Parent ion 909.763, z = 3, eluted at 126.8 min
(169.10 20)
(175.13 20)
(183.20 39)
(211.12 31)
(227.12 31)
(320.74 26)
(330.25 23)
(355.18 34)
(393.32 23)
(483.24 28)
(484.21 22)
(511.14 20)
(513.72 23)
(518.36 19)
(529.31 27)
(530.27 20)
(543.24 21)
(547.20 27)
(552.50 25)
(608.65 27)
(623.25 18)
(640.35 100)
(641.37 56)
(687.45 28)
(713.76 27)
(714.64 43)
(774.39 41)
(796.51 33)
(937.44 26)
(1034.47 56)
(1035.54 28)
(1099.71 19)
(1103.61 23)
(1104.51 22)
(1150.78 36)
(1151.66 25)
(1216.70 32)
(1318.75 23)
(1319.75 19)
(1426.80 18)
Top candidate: [+42.0106]-STDNSQKDEGVPLLS[+79.9663]PYSSSPQLR - almost certain
Mods: acetylation on the N-terminus and phosphorylation on S15
Theoretical neutral mass: 2726.2436 Da
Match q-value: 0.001
From protein: Manganese resistance protein MNR2 (MNR2, P35724)
Protein positions: 2-25
Precursor neutral mass: 2726.267 Da
Marked peaks: y1 at 175.13, y6 at 687.45, y7 at 774.39, y8 at 937.44, y9 at 1034.47, y12^2 at 714.64, b5 at 547.20, y10-H3PO4 at 1103.61, y11-H3PO4 at 1216.70, y13-H3PO4 at 1426.80, b7-H2O^2 at 393.32, y10-H3PO4^2 or b10^2 at 552.50, y9 isotope at 1035.54

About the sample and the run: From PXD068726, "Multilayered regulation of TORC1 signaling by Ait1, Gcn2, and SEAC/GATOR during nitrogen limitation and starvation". The origin of the sample is Saccharomyces cerevisiae. Digestion: trypsin. Which instrument? Orbitrap Fusion Lumos. MS2 resolution: low (0.5 m/z tolerance).